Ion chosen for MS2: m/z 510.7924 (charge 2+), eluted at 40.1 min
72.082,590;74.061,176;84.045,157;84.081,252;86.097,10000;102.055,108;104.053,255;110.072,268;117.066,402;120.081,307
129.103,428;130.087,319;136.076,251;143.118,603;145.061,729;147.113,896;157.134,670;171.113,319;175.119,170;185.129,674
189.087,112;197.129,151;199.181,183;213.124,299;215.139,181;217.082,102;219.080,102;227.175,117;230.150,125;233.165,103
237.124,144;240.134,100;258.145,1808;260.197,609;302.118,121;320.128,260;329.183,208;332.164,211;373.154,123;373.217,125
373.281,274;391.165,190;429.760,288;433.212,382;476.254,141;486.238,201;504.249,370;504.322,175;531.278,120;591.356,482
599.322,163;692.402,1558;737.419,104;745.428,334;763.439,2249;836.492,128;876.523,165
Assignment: SGLATSMLIK
Confidence: firm, 99%
Other contenders: none
Elemental formula: C44H81N11O14S
Precursor mass error: +1.7 ppm
Protein match: Ferrous iron transport protein B (feoB, A0A6L9JN77)
Position in protein: 219-228
Observed mass: 1019.570 Da
Residues whose order the peaks leave open: S1-G2
Peak identities:
74.061 immonium T
84.081 immonium K-NH3
86.097 immonium L/I
104.053 immonium M
117.066 a(2)
129.103 y(1)-H2O
130.087 y(1)-NH3
143.118 internal GL-CO
145.061 b(2)
147.113 y(1)
157.134 internal LA-CO
171.113 internal GL
185.129 internal LA
189.087 internal TS
199.181 internal LI-CO
219.080 internal SM
227.175 internal LI
230.150 a(3)
240.134 b(3)-H2O
258.145 b(3)
260.197 y(2)
302.118 internal TSM-H2O
320.128 internal TSM
329.183 b(4)
332.164 internal SML
373.217 y(7)-H2O++
373.281 y(3)
391.165 internal ATSM
429.760 y(8)-H2O++
433.212 internal TSML
504.322 y(4)
591.356 y(5)
692.402 y(6)
745.428 y(7)-H2O
763.439 y(7)
876.523 y(8)

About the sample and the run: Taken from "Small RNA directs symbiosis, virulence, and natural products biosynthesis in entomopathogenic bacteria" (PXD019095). The sample was prepared from Photorhabdus laumondii. Digested with trypsin. The peptides were measured on Q Exactive.